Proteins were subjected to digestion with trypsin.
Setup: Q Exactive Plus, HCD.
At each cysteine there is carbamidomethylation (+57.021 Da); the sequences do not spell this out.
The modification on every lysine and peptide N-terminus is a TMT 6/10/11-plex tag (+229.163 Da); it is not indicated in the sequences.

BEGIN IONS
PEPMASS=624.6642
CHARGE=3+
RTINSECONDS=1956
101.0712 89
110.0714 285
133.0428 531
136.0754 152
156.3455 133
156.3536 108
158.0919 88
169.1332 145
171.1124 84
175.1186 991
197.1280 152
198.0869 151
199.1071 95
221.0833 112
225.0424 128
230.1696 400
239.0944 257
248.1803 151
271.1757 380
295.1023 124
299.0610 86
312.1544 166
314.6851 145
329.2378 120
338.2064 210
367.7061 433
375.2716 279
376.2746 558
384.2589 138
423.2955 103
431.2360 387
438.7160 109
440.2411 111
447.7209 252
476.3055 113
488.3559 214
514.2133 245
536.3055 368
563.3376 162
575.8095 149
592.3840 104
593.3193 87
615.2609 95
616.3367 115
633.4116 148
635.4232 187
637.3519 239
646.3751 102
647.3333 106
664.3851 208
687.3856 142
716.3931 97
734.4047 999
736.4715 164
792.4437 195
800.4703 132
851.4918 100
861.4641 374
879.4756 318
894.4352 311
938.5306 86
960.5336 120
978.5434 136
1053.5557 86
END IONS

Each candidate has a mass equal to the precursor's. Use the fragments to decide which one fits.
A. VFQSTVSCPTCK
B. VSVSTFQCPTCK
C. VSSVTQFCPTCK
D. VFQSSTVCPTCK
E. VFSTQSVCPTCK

Select E (VFSTQSVCPTCK).

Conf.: high, 99%
Fragment matches: 101.07 immonium Q, 133.04 immonium C(cam), 230.17 whole tag, 329.24 b(1), 367.71 y(4)(2+), 376.27 y(1), 438.72 y(5)-H2O(2+), 447.72 y(5)(2+), 476.31 b(2), 536.31 y(2), 563.34 b(3), 637.35 y(3), 646.38 b(4)-H2O, 664.39 b(4), 716.39 y(4)-H2O, 734.40 y(4), 792.44 b(5), 861.46 b(6)-H2O, 879.48 b(6), 894.44 y(5), 960.53 b(7)-H2O, 978.54 b(7)